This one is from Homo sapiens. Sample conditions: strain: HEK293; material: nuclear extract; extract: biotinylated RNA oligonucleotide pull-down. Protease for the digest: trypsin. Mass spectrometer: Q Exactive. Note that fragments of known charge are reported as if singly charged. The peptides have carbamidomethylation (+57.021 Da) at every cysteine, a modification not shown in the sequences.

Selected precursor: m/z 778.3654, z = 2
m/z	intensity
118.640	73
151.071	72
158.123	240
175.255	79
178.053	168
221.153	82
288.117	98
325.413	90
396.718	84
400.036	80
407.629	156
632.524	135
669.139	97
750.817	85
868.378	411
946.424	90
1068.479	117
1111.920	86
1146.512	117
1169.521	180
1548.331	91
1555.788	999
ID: TADVTSLFGGEDTSR, 0.90
Formula: C64H102N18O27
Calculated monoisotopic mass: 1554.7162 Da
Backbone bonds with an ion: 4 of 14
Organism: Homo sapiens
Order not fixed by the main ion series: T1-D3, S6-L7, F8-R15
Labelled peaks:
ion	m/z
y8	868.378
y10	1068.479
y11	1169.521
b3	288.117